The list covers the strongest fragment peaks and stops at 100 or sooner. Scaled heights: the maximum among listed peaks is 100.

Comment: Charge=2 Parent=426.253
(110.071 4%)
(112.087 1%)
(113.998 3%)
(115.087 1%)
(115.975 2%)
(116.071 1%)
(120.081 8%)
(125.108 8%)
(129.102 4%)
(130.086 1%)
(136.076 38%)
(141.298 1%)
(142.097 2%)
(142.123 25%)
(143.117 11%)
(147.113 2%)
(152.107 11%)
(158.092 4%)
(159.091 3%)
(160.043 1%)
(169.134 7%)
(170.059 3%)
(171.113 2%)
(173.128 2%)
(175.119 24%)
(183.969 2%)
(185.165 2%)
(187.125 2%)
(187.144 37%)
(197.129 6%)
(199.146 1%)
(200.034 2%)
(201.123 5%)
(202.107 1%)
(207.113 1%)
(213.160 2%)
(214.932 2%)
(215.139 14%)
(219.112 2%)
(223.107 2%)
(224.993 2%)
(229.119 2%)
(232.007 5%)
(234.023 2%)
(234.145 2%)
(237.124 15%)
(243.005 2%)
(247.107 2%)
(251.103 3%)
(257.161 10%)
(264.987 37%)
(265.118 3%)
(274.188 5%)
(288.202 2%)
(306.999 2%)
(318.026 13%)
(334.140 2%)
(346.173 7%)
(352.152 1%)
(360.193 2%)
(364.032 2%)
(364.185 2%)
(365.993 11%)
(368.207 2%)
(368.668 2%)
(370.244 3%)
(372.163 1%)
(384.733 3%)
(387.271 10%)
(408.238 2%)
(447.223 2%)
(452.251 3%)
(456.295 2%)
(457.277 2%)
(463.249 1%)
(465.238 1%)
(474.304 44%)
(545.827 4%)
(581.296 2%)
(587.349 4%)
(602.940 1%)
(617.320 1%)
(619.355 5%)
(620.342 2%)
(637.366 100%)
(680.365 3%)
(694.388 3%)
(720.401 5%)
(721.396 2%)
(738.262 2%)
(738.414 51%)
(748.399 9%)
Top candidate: LTYSIVR [0.99]
Mods: none
Molecular formula: C39H66N10O11
Intensity explained: 63%
Bond coverage: 6 of 6
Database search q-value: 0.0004
Observed mass: 850.491 Da
Fragment assignments: {"y1": 175.119, "y2": 274.188, "y3": 387.271, "y4": 474.304, "y5": 637.366, "y6": 738.414, "b2": 215.139, "b4": 465.238, "y1-NH3": 158.092, "y2-NH3": 257.161, "y3-NH3": 370.244, "y4-H2O": 456.295, "y4-NH3": 457.277, "y5-H2O": 619.355, "y5-NH3": 620.342, "y6-H2O": 720.401, "b2-H2O": 197.129, "b3-H2O": 360.193, "b4-H2O": 447.223, "a2": 187.144, "int SI-CO": 173.128, "int IV-CO": 185.165, "int SI": 201.123, "int IV": 213.160, "int YS-CO": 223.107, "int TY-CO": 237.124, "int TY-H2O": 247.107, "int YS": 251.103, "int TY": 265.118, "int TYS-H2O": 334.140, "int YSI-H2O": 346.173, "int TYS": 352.152, "int YSI": 364.185, "R-NH3 immonium": 112.087, "Y immonium": 136.076}

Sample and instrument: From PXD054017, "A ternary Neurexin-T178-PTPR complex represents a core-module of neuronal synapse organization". The study covers Mus musculus and Rattus norvegicus. Proteolytic enzyme: trypsin.